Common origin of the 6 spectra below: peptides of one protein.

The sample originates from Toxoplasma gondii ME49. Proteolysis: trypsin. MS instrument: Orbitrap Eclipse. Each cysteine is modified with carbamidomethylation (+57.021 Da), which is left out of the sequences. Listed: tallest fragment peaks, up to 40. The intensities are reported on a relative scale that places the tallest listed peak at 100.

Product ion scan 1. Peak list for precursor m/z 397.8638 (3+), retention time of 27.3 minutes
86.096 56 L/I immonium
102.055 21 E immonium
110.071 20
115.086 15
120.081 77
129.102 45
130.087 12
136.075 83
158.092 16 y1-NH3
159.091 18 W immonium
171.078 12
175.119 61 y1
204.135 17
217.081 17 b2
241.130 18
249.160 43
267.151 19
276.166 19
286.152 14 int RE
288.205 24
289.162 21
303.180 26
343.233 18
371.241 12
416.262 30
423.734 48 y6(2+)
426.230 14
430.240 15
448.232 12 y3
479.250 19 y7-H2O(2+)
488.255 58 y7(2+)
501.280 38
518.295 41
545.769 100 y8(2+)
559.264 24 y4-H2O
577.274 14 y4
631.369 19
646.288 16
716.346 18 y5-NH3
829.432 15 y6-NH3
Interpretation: TDELRESWR
Conf.: near certain, 99%

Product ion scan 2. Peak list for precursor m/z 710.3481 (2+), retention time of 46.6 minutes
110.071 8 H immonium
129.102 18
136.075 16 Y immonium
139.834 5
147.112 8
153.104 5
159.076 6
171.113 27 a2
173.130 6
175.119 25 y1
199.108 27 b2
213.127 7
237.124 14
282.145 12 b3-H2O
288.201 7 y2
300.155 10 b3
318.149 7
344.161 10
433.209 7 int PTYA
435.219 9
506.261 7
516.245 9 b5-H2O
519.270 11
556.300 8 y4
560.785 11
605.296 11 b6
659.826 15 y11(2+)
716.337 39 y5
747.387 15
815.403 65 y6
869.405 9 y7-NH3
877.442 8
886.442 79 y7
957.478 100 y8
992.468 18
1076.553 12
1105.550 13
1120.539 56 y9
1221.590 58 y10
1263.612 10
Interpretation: TPTYAAVCMHIR
Conf.: near certain, 99%

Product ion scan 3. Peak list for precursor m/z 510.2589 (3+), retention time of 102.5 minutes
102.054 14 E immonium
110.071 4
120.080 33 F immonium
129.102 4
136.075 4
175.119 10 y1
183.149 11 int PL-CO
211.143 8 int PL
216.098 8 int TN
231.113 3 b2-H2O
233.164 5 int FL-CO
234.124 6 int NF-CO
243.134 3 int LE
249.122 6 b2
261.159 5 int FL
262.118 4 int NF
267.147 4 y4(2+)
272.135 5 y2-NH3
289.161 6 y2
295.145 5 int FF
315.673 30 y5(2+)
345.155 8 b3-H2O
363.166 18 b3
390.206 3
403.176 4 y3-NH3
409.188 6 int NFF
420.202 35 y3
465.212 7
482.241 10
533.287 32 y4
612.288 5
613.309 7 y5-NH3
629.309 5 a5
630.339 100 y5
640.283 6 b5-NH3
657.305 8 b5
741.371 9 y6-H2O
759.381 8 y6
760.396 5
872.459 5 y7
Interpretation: FTNFFLEPLMNR
Conf.: near certain, 99%

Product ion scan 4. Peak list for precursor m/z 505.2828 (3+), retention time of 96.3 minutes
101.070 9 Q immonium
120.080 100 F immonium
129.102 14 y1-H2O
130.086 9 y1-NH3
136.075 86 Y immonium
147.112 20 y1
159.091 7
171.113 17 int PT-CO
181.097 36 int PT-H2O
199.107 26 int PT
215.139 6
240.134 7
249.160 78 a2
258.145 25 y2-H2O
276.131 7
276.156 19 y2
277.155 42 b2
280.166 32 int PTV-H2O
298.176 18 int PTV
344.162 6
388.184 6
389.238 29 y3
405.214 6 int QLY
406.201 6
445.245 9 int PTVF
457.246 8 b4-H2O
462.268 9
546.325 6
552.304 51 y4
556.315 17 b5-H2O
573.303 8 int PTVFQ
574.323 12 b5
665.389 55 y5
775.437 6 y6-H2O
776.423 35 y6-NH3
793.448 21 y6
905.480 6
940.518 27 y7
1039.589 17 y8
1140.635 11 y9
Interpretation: IYPTVFQLYLEK
Conf.: near certain, 99%

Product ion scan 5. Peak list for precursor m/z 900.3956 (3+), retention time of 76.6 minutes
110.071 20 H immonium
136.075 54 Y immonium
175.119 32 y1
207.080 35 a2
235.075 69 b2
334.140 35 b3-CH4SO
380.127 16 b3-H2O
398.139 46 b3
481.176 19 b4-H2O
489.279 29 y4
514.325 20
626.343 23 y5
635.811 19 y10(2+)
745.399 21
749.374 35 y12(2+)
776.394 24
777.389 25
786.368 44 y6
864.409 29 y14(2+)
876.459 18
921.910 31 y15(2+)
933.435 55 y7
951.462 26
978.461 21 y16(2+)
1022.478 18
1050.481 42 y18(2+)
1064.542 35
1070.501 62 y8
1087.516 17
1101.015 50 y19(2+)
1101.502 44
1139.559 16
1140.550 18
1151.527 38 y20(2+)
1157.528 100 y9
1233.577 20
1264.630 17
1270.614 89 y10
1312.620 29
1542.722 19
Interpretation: M(+15.99)SYTTGSIDDDNILSHFCHNISR
Conf.: near certain, 99%

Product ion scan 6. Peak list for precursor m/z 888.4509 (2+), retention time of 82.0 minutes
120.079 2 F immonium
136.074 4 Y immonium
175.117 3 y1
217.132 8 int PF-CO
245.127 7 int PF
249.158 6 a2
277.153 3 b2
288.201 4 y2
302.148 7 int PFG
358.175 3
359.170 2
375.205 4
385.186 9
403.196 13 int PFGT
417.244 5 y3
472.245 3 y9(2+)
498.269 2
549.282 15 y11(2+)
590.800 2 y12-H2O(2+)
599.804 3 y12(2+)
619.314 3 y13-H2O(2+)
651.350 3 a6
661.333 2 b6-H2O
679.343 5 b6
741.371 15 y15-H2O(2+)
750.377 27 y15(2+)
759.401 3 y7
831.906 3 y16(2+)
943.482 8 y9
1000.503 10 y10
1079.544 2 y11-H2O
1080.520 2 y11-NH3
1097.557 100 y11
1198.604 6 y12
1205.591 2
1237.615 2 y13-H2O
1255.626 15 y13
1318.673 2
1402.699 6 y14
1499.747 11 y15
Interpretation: LYPFGTPGPSGAVDELR
Conf.: near certain, 99%

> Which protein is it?
Glucose-6-phosphate 1-dehydrogenase (TGME49_294200, A0A125YWK7).

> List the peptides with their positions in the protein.
IYPTVFQLYLEK (72-83), MSYTTGSIDDDNILSHFCHNISR (136-158), FTNFFLEPLMNR (251-262), TPTYAAVCMHIR (366-377), TDELRESWR (486-494), LYPFGTPGPSGAVDELR (512-528).

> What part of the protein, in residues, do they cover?
In residues: 85 of 560, or 15%.